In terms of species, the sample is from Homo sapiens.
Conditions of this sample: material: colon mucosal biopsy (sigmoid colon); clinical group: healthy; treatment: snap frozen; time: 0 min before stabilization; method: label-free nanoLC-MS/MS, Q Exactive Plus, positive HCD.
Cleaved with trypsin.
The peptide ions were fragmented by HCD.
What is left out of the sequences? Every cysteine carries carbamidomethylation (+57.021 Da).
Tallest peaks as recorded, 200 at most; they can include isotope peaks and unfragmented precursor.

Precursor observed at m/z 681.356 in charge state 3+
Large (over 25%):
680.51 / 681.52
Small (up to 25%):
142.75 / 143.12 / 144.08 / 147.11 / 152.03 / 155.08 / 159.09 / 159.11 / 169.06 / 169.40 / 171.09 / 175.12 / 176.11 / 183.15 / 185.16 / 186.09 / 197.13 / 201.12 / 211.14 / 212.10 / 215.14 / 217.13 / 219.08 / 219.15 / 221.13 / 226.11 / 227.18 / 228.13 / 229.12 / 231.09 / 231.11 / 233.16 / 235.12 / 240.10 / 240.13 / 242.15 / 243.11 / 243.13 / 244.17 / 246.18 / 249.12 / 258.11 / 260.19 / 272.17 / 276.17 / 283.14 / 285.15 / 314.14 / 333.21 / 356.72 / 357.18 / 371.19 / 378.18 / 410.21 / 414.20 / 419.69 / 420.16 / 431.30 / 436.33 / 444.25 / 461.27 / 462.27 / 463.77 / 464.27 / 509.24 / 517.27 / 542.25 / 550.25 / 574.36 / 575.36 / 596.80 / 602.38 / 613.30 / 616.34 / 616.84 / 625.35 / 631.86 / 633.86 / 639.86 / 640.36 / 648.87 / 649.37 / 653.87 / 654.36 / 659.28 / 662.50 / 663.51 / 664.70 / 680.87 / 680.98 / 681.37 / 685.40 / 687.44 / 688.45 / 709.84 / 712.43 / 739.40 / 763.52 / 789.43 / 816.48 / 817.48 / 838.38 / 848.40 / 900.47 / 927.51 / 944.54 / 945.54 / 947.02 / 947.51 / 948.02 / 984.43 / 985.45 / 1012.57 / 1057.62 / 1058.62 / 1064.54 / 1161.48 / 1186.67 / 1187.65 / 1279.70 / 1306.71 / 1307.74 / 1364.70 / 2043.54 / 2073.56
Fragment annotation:
ion	m/z
y1	147.11
y2	246.18
y3	333.21
y4	461.27
y5	574.36
y6	687.44
y7	816.48
y8	944.54
y9	1057.62
y10	1186.67
b2	186.09
b3	285.15
b4	414.20
b5	542.25
b6	613.30
b9	984.43
y4-NH3	444.25
y8-NH3	927.51
y8-H2O^2+	463.77
y11-H2O^2+	648.87
b2-NH3	169.06
b8-NH3	838.38
internal-VE-CO	201.12
internal-EL-CO	215.14
internal-LI	227.18
internal-QV	228.13
internal-VE	229.12
internal-EQ-H2O	240.10
internal-LQ	242.15
internal-NQ	243.11
internal-EL	243.13
internal-EQ	258.11
internal-QAN	314.14
internal-QVE	357.18
internal-QEL	371.19
y4 isotope	462.27
y8-H2O^2+ isotope	464.27
y5 isotope	575.36
y11-H2O^2+ isotope	649.37
y6 isotope	688.45
y7 isotope	817.48
y8 isotope	945.54
y9 isotope	1058.62
Assignment: GQVEQANQELQELIQSVK at M+1 90%
Modifications: none
Formula: C86H145N25O32
Backbone bonds with an ion: 15 of 17